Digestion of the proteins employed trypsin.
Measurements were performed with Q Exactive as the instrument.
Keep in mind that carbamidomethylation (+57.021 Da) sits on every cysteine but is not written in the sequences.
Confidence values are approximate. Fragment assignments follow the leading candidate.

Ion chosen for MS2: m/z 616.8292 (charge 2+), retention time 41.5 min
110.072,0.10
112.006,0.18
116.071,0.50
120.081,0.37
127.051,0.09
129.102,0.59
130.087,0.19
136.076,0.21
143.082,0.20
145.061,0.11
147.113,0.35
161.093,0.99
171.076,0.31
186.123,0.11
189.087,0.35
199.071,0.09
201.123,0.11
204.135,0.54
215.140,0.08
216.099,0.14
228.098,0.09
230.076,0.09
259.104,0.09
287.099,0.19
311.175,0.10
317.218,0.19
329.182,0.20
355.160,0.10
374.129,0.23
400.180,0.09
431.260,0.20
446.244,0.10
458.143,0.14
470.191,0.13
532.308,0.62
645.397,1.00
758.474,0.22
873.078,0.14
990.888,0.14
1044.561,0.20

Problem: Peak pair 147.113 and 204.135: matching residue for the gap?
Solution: The gap equals 57.022 and corresponds to glycine (G), which has a residue mass of 57.021.

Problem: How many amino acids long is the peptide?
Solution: 12 residues.

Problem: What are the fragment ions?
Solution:
m/z 147.113: y1 +K
m/z 204.135: y2 +G
m/z 317.218: y3 +L
m/z 431.260: y4 +N
m/z 532.308: y5 +T
m/z 645.397: y6 +L
m/z 758.474: y7 +I
m/z 1044.561: y10 +GND
m/z 189.087: b2 +TS
m/z 129.102: y1-H2O
m/z 130.087: y1-NH3
m/z 186.123: y2-H2O
m/z 171.076: b2-H2O
m/z 228.098: b3-H2O
m/z 458.143: b5-NH3
m/z 161.093: a2
m/z 127.051: int(SG-H2O)
m/z 145.061: int(SG)
m/z 215.140: int(LT)
m/z 216.099: int(TN)
m/z 230.076: int(ND)
m/z 259.104: int(SGN)
m/z 287.099: int(GND)
m/z 329.182: int(LTN)
m/z 374.129: int(SGND)
m/z 400.180: int(GNDI)

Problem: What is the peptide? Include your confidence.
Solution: TSGNDILTNLGK, confident, 99%

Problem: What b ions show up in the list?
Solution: b2.